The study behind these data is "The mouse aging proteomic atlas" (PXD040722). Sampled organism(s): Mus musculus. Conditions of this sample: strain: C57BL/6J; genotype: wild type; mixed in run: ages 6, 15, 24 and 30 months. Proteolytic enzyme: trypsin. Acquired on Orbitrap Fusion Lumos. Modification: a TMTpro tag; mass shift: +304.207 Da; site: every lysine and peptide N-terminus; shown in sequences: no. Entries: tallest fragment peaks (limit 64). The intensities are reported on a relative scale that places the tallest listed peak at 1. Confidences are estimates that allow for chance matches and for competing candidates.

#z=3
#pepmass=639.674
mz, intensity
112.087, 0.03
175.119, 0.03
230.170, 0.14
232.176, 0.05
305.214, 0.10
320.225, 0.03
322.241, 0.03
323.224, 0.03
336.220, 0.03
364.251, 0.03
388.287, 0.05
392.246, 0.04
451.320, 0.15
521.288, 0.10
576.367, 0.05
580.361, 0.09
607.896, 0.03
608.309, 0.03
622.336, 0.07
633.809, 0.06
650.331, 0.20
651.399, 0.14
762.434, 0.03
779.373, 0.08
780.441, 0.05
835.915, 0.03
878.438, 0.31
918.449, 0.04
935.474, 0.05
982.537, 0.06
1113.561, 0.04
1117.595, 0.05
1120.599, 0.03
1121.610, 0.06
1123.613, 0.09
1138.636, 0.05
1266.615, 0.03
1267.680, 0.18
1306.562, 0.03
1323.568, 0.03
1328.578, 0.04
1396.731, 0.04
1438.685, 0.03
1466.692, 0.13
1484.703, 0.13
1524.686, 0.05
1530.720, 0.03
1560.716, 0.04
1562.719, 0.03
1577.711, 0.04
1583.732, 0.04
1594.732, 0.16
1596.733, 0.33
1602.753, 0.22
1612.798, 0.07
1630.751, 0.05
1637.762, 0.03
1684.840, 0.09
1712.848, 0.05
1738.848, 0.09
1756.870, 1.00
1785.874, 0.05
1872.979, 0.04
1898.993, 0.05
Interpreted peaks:
| m/z | ion |
|---|---|
| 451.32 | y1 |
| 580.36 | y2 |
| 651.40 | y3 |
| 780.44 | y4 |
| 982.54 | y6 |
| 1138.64 | y7 |
| 1267.68 | y8 |
| 1396.73 | y9 |
| 392.25 | b1 |
| 521.29 | b2 |
| 650.33 | b3 |
| 779.37 | b4 |
| 935.47 | b5 |
| 1266.62 | b8 |
| 633.81 | b8++ |
| 1466.69 | b10 |
| 762.43 | y4-H2O |
| 1121.61 | y7-NH3 |
| 918.45 | b5-NH3 |
| 364.25 | a1 |
| 622.34 | a3 |
| 112.09 | Imm-R-NH3 |
| 305.21 | intact tag |
Putative peptide: SEEERTTEAEK
How sure: near certain, 99%
Explained intensity: 33% | Bonds covered: 9 of 10 | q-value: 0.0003 | From protein: Moesin (Msn, P26041) | Location: 504-514 | Species: Mus musculus | Observed mass: 1916.000 Da | Residues the ladder does not order: none